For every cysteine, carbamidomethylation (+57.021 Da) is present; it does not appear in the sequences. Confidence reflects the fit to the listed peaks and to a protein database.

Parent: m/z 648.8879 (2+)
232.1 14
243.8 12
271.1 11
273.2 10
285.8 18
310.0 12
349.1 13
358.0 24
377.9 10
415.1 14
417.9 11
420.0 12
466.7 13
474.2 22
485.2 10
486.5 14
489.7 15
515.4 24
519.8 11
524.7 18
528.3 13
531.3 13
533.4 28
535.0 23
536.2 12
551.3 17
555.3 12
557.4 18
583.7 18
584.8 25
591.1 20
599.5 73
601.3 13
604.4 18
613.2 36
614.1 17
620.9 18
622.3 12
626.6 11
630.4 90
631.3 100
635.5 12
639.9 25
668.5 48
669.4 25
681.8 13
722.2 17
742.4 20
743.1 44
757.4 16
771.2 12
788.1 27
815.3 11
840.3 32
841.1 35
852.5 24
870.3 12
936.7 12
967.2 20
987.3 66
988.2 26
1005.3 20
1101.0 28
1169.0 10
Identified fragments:
mz,ion
232.1,y2 +GR
555.3,y5 +PLI
668.5,y6 +L
840.3,y8 +GD
987.3,y9 +F
599.5,y11^2+ +PI
742.4,b7
639.9,precursor-H2O^2+
669.4,y6 isotope
988.2,y9 isotope
First choice: VPIFGDLPLIGR 99%
Mods: none
Calculated monoisotopic mass: 1295.7602 Da
Mass error: +0.8 ppm
Matched intensity: 24%
Cleavages seen: 6 of 11
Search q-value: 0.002
Measured neutral mass: 1295.761 Da
Order not shown by the fragments: P2-I3, G5-D6, P8-I10, G11-R12

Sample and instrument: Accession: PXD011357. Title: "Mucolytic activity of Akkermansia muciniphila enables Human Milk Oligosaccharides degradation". Sample species: Akkermansia muciniphila ATCC BAA-835. Conditions of this sample: strain: Muc T (ATCC BAA-835); material: cells; genotype: wild type; medium: basal medium with 0.5% purified mucin; time: 15 h. Protein digestion was performed with trypsin. Instrument and fragmentation method: LTQ Orbitrap, CID. The fragment scans are low resolution (about ±0.5 m/z).